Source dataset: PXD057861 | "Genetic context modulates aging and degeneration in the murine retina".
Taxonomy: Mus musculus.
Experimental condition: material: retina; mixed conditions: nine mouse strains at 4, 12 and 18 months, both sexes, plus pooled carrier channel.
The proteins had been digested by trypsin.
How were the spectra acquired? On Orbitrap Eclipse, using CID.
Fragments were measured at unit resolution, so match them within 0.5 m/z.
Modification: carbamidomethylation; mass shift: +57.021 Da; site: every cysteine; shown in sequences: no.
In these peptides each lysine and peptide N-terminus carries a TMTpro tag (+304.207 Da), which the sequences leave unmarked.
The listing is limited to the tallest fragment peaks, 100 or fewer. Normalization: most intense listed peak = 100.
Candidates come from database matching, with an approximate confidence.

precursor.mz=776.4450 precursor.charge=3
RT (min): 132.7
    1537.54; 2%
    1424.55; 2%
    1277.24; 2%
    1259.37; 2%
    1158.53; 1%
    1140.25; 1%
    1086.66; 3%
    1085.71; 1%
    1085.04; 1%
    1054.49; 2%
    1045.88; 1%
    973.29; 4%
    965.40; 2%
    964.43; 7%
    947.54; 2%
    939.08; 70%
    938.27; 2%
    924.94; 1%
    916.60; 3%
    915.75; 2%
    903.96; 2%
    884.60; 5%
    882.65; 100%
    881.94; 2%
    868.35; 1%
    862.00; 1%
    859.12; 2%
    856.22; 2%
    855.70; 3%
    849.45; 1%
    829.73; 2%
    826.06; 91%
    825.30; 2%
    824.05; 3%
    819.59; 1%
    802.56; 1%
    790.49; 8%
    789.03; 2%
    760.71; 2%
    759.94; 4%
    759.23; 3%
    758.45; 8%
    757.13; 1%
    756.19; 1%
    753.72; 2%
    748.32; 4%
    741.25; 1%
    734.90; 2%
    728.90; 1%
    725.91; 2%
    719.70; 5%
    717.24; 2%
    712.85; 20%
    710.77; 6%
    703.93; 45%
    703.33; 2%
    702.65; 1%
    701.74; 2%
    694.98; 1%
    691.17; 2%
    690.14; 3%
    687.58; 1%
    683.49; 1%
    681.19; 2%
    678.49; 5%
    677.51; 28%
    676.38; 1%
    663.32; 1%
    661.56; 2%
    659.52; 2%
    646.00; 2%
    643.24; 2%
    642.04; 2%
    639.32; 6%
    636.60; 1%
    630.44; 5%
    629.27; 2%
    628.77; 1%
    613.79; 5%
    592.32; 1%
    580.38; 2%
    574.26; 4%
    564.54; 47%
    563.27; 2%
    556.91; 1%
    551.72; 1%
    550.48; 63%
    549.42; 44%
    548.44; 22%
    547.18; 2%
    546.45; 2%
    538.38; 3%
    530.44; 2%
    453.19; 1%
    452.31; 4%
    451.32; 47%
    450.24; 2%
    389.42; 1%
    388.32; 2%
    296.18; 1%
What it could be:
- TWEQDPDTFLIIIK (confidence 99%)
Elemental formula: C97[13C]14H173N19[15N]4O30 | Theoretical neutral mass: 2326.3070 Da | Explained intensity: 62% | Bond coverage: 7 of 13 | From protein: 3-hydroxyisobutyryl-CoA hydrolase, mitochondrial (Hibch, Q8QZS1) | Position in protein: 73-86 | Organism: Mus musculus | Measured neutral mass: 2326.313 Da | Stretches of unproven order: T1-D5, P6-T8
Assignments:
  451.32 y1
  564.54 y2
  677.51 y3
  790.49 y4
  964.43 b5
  639.32 b8^2+
  712.85 b9^2+
  826.06 b11^2+
  882.65 b12^2+
  939.08 b13^2+
  546.45 y2-H2O
  659.52 y3-H2O
  574.26 b2-H2O
  703.33 b3-H2O
  630.44 b8-H2O^2+
  703.93 b9-H2O^2+
  678.49 y3 isotope
  965.40 b5 isotope